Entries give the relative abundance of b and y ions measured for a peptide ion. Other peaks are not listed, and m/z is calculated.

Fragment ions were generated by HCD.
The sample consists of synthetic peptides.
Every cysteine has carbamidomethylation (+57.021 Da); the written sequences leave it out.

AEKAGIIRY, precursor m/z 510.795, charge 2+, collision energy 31
201.087 (9) [b2]
329.182 (4) [b3]
338.182 (4) [y2]
400.219 (14) [b4]
410.756 (36) [y7 2+]
420.259 (2) [b8 2+]
451.266 (8) [y3]
457.241 (1) [b5]
475.277 (3) [y8 2+]
564.350 (4) [y4]
621.372 (61) [y5]
692.409 (100) [y6]
820.504 (30) [y7]
949.547 (2) [y8]

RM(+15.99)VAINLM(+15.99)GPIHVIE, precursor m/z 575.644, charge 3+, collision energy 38
148.060 (42) [y1]
202.110 (2) [b3 2+]
237.628 (23) [b4 2+]
261.145 (15) [y2]
294.170 (9) [b5 2+]
304.144 (6) [b2]
351.192 (6) [b6 2+]
354.208 (1) [y6 2+]
360.213 (3) [y3]
382.719 (4) [y7 2+]
403.212 (28) [b3]
407.734 (9) [b7 2+]
474.249 (71) [b4]
481.252 (2) [b8 2+]
497.272 (21) [y4]
509.762 (1) [b9 2+]
587.333 (63) [b5]
610.356 (4) [y5]
683.360 (11) [b12 2+]
701.376 (100) [b6]
707.409 (5) [y6]
764.430 (20) [y7]
814.460 (20) [b7]
911.466 (8) [y8]
961.496 (2) [b8]
1018.517 (2) [b9]
1024.550 (2) [y9]
1228.654 (3) [b11]

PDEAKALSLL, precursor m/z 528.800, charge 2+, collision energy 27
132.102 (93) [y1]
213.087 (93) [b2]
245.186 (67) [y2]
332.218 (20) [y3]
342.130 (47) [b3]
363.195 (13) [b7 2+]
406.711 (40) [b8 2+]
413.167 (40) [b4]
463.253 (100) [b9 2+]
541.262 (27) [b5]
612.299 (27) [b6]
644.434 (20) [y6]
715.471 (33) [y7]
725.383 (53) [b7]
812.415 (87) [b8]
844.514 (67) [y8]
925.499 (60) [b9]
959.541 (80) [y9]

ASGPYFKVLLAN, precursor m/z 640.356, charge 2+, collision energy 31
133.061 (100) [y1]
159.076 (11) [b2]
204.098 (60) [y2]
317.182 (9) [y3]
430.266 (4) [y4]
476.214 (5) [b5]
482.269 (4) [b9 2+]
532.811 (14) [y9 2+]
623.282 (12) [b6]
657.429 (11) [y6]
751.377 (8) [b7]
804.498 (16) [y7]
850.446 (27) [b8]
963.530 (36) [b9]
967.561 (11) [y8]
1064.614 (4) [y9]
1076.614 (20) [b10]
1147.651 (8) [b11]

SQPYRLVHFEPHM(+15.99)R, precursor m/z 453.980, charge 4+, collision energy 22
216.098 (13) [b2]
278.637 (5) [y4 2+]
485.222 (2) [y7 2+]
500.922 (1) [y11 3+]
533.273 (100) [y12 3+]
556.266 (3) [y4]
629.322 (3) [b10 2+]

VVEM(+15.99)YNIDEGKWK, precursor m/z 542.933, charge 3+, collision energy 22
147.113 (2) [y1]
199.144 (31) [b2]
324.179 (1) [y5 2+]
328.187 (2) [b3]
333.192 (2) [y2]
381.693 (2) [y6 2+]
438.235 (1) [y7 2+]
475.222 (1) [b4]
495.256 (2) [y8 2+]
518.309 (2) [y4]
576.788 (5) [y9 2+]
647.351 (3) [y5]
650.306 (10) [y10 2+]
714.827 (100) [y11 2+]
752.328 (2) [b6]
762.378 (5) [y6]
764.361 (24) [y12 2+]
1152.568 (1) [y9]

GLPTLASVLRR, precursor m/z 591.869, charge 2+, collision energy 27
171.113 (4) [b2]
175.119 (26) [y1]
268.166 (1) [b3]
369.213 (2) [b4]
407.767 (3) [y7 2+]
444.304 (2) [y3]
482.297 (4) [b5]
506.817 (100) [y9 2+]
553.334 (3) [b6]
630.405 (6) [y5]
701.442 (9) [y6]
814.526 (3) [y7]
915.573 (2) [y8]
1008.620 (19) [b10]
1012.626 (3) [y9]

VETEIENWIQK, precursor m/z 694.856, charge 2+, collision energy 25
147.113 (23) [y1]
229.118 (97) [b2]
275.171 (26) [y2]
330.166 (22) [b3]
388.255 (17) [y3]
459.209 (24) [b4]
465.756 (5) [y7 2+]
572.293 (21) [b5]
574.335 (15) [y4]
580.801 (36) [y9 2+]
645.322 (5) [y10 2+]
688.378 (36) [y5]
701.335 (6) [b6]
815.378 (3) [b7]
817.420 (86) [y6]
930.504 (72) [y7]
1001.457 (6) [b8]
1059.547 (32) [y8]
1114.542 (5) [b9]
1160.595 (100) [y9]
1242.600 (3) [b10]
1289.637 (7) [y10]

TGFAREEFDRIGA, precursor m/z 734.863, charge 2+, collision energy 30
147.076 (4) [y2]
159.076 (7) [b2]
260.160 (6) [y3]
306.145 (19) [b3]
377.182 (4) [b4]
416.262 (100) [y4]
527.235 (5) [b9 2+]
531.289 (9) [y5]
533.283 (16) [b5]
605.286 (70) [b10 2+]
655.828 (5) [y11 2+]
662.326 (15) [b6]
678.357 (34) [y6]
684.339 (9) [y12 2+]
690.339 (19) [b12 2+]
791.368 (24) [b7]
807.400 (22) [y7]
936.442 (28) [y8]
938.437 (8) [b8]
1053.464 (66) [b9]

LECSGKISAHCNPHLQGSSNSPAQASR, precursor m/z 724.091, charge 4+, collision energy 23
243.134 (40) [b2]
315.172 (60) [y6 2+]
629.337 (100) [y6]
716.369 (20) [y7]
726.665 (40) [b20 3+]
755.676 (80) [b21 3+]
831.067 (20) [y24 3+]
884.410 (100) [y25 3+]

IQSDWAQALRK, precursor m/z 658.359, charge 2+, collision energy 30
147.113 (5) [y1]
242.150 (44) [b2]
303.214 (9) [y2]
329.182 (6) [b3]
416.298 (5) [y3]
436.759 (4) [y7 2+]
444.209 (8) [b4]
487.335 (12) [y4]
494.272 (3) [y8 2+]
537.788 (18) [y9 2+]
585.307 (2) [b10 2+]
601.817 (30) [y10 2+]
615.394 (17) [y5]
630.288 (2) [b5]
686.431 (26) [y6]
701.325 (2) [b6]
872.510 (29) [y7]
987.537 (15) [y8]
1074.569 (100) [y9]
1169.606 (2) [b10]
1202.628 (4) [y10]

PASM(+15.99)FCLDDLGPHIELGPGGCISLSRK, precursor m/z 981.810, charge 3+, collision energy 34
147.113 (14) [y1]
169.097 (52) [b2]
256.129 (39) [b3]
390.246 (7) [y3]
403.165 (32) [b4]
503.330 (6) [y4]
550.233 (12) [b5]
590.362 (15) [y5]
703.446 (7) [y6]
729.313 (19) [b13 2+]
850.376 (8) [b15 2+]
860.962 (11) [y16 2+]
889.473 (9) [y17 2+]
920.498 (11) [y8]
946.015 (17) [y18 2+]
977.520 (12) [y9]
1053.402 (8) [b9]
1061.042 (7) [y20 2+]
1074.572 (49) [y10]
1117.583 (16) [y21 2+]
1131.594 (100) [y11]
1197.599 (7) [y22 2+]
1244.678 (39) [y12]
1373.721 (52) [y13]
1486.805 (26) [y14]
1777.938 (8) [y17]

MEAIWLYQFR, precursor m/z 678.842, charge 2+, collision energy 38
175.119 (16) [y1]
261.090 (100) [b2]
322.187 (8) [y2]
332.127 (81) [b3]
445.212 (3) [b4]
450.246 (9) [y3]
613.309 (33) [y4]
631.291 (2) [b5]
726.393 (34) [y5]
912.473 (64) [y6]
1025.557 (12) [y7]
1096.594 (18) [y8]
1225.636 (4) [y9]